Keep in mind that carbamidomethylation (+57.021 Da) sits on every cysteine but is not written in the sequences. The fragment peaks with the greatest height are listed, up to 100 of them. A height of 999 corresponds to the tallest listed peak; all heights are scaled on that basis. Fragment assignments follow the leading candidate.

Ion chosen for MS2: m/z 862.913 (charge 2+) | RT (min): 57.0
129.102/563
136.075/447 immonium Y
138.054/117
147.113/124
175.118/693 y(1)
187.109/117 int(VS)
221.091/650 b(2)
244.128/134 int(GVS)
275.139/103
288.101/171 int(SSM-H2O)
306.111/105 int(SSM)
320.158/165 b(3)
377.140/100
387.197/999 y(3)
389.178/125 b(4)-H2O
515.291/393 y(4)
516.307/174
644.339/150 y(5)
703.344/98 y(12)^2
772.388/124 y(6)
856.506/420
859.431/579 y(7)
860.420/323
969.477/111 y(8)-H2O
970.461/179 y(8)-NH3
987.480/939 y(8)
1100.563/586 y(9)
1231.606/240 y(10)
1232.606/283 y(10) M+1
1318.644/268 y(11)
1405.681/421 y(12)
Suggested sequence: YGVSSMIQSQEKPDR
Probability: 99%
Lower-ranked matches: n/a
Modifications: none | Elemental formula: C72H117N21O26S | Calculated monoisotopic mass: 1723.8199 Da | Share of listed intensity explained: 81% | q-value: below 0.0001 | Protein: Aspartate--tRNA ligase, cytoplasmic (Dars1, P15178) | Measured neutral mass: 1723.811 Da | Residues whose order the peaks leave open: Y1-G2, P13-D14

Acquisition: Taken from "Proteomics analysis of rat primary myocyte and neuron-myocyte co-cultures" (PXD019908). In terms of species, the sample is from Rattus norvegicus. The study asks how sympathetic neurons affect cardiomyocyte network dynamics and conduction, using neonatal rat cardiomyocyte monocultures and sympathetic stellate neuron–cardiomyocyte co-cultures. Label-free proteomics compared co-cultures with myocyte monocultures. Only the co-culture runs are in this set. Protease used: trypsin. For these measurements the instrument was Q Exactive.